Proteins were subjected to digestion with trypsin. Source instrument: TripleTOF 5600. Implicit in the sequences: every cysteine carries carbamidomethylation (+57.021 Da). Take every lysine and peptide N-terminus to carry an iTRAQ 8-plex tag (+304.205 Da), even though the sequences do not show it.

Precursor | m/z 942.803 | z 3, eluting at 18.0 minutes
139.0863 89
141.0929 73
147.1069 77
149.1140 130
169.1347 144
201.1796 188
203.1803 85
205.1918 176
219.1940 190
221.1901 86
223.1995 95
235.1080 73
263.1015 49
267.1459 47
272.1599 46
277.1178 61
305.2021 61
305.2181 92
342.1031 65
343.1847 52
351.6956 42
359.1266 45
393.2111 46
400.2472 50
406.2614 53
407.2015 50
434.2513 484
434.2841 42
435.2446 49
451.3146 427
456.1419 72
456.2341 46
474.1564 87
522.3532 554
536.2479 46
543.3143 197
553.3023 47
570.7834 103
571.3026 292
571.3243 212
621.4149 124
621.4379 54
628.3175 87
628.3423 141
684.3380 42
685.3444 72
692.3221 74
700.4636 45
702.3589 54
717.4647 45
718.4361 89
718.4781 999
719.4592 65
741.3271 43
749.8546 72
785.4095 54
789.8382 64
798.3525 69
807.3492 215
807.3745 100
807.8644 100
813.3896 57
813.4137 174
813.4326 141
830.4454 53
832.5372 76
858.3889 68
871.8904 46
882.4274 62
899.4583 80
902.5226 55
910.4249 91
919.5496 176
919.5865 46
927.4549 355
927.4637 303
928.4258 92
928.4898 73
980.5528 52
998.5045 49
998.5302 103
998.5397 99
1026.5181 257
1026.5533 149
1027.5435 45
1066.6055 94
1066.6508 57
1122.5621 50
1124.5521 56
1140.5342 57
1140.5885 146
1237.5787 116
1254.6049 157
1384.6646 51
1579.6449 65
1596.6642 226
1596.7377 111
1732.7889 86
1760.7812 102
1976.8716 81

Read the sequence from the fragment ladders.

Precursor m/z 942.803 at 3+ works out to 2825.387 Da neutral mass.

With water plus a proton (19.018) as the starting point, the y ladder from the C-terminus reads:
y1 451.3146: +432.2968 = K(+304.21)
y2 522.3532: +71.0386 = A
y3 621.4149: +99.0617 = V
y4 718.4781: +97.0632 = P
y6 919.5496: +201.0715 = a gap, perhaps N + S
y7 1066.6055: +147.0559 = F
Mass difference, last y ion to MH+: 1759.79 = a stretch that the mass alone does not identify

b-ion series, N-terminus onward, starting at 1.007 (a proton):
b1 434.2513: +433.2440 = E with the terminal +304.21
b2 571.3243: +137.0730 = H
b3 628.3423: +57.0180 = G
b4 685.3444: +57.0021 = G
b5 813.4137: +128.0693 = Q
b6 927.4549: +114.0412 = N
b7 1026.5181: +99.0632 = V
b9 1254.6049: +228.0868 = a gap, perhaps M + P, or N + N
b? 1760.7812: +506.1763 = a stretch that the mass alone does not identify

These singly charged ions give only part of the sequence: EHGGQNV<228.0868><506.1763>F<201.0715>PVAK.

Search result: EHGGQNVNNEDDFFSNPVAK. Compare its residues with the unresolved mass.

NN weighs 228.086, for the gap of 228.0868.
EDDF weighs 506.165, for the gap of 506.1763.
SN weighs 201.075, for the gap of 201.0715.
Whole peptide: calculated 2825.383 Da, measured 2825.387.

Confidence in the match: firm
Annotation: 718.4781 (y4) | 522.3532 (y2) | 434.2513 (b1) | 451.3146 (y1) | 927.4549 (b6) | 1026.5181 (b7) | 1596.6642 (b12-NH3) | 807.3492 (b12++) | 571.3243 (b2) | 543.3143 (a2) | 919.5496 (y6) | 813.4137 (b5) | 1254.6049 (b9) | 1140.5885 (b8) | 628.3423 (b3) | 621.4149 (y3) | 1237.5787 (b9-NH3) | 570.7834 (b8++) | 998.5302 (a7) | 1760.7812 (b13) | 1066.6055 (y7) | 910.4249 (b6-NH3) | 1976.8716 (b15-H2O) | 899.4583 (a6) | 692.3221 (b10++) | 235.1080 (int. FS) | 685.3444 (b4) | 749.8546 (b11++) | 798.3525 (b12-H2O++) | 902.5226 (y6-NH3) | 406.2614 (a1) | 343.1847 (b4++) | 1122.5621 (b8-H2O) | 263.1015 (int. DF) | 998.5045 (y15-H2O++) | 553.3023 (b2-H2O) | 871.8904 (b13-H2O++) | 700.4636 (y4-H2O) | 741.3271 (b11-NH3++) | 434.2841 (y1-NH3)